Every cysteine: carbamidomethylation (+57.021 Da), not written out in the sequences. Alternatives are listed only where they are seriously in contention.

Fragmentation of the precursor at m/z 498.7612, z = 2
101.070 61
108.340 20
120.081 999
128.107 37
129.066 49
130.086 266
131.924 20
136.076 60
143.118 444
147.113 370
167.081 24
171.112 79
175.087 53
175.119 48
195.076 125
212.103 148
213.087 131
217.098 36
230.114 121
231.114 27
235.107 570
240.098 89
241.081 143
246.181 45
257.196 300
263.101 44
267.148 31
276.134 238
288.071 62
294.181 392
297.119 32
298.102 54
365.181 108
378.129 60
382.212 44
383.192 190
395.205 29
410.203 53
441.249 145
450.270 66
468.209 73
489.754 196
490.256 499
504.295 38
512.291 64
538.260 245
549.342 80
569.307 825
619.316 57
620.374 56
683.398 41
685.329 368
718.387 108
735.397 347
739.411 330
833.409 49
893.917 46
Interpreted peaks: 147.113 -> y1+ | 294.181 -> y2+ | 441.249 -> y3+ | 512.291 -> y4+ | 569.307 -> y5+ | 739.411 -> y7+ | 130.086 -> y1-NH3+ | 240.098 -> b2-H2O+ | 241.081 -> b2-NH3+ | 297.119 -> b3-H2O+ | 298.102 -> b3-NH3+ | 410.203 -> b4-H2O+ | 468.209 -> b5-NH3+ | 538.260 -> b6-H2O+ | 685.329 -> b7-H2O+ | 101.070 -> a1+ | 230.114 -> a2+ | 489.754 -> parent-H2O++ | 129.066 -> internal-GA | 143.118 -> internal-GI-CO | 171.112 -> internal-GI | 276.134 -> internal-GAF | 120.081 -> F immonium
Leading candidate: QEGIGAFFK (99%)
Chemical formula: C47H69N11O13
Monoisotopic mass: 995.5076 Da
Matched intensity: 61%
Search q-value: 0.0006

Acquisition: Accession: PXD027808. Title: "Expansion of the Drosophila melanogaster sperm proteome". Sample: Drosophila melanogaster. Sample conditions: strain: w1118; material: sperm from seminal vesicles; time: 7 days old; medium: cornmeal medium. The peptides result from digestion with trypsin. Spectra were acquired on Q Exactive.